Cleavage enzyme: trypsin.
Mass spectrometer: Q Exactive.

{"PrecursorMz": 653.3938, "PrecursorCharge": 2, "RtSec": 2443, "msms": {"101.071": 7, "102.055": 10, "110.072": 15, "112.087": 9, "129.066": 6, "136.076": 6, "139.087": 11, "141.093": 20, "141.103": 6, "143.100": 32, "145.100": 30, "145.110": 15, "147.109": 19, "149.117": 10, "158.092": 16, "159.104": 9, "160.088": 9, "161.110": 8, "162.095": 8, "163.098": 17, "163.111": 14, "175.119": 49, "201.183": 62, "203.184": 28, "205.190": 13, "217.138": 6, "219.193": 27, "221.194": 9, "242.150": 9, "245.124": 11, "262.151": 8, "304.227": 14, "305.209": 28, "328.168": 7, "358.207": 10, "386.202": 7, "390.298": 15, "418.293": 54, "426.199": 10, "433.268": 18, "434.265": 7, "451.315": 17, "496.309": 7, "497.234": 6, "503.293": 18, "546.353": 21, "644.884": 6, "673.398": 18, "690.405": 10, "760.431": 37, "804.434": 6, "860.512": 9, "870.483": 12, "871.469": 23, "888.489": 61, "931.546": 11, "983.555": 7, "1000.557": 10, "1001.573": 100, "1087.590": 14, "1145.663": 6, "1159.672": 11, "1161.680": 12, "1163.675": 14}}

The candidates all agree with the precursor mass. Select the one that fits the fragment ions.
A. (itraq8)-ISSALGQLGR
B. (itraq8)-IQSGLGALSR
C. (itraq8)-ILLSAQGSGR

B = (itraq8)-IQSGLGALSR.

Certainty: 99%
Fragment matches: 101.071 -> Q immonium | 112.087 -> R-17 immonium | 158.092 -> y1-17 | 175.119 -> y1 | 242.150 -> LGA internal | 245.124 -> y2-17 | 262.151 -> y2 | 358.207 -> y3-17 | 386.202 -> QSGL internal | 390.298 -> a1 | 418.293 -> b1 | 503.293 -> y5 | 546.353 -> b2 | 644.884 -> parent-17(2+) | 673.398 -> y7 | 690.405 -> b4 | 760.431 -> y8 | 860.512 -> b6 | 870.483 -> y9-18 | 871.469 -> y9-17 | 888.489 -> y9 | 931.546 -> b7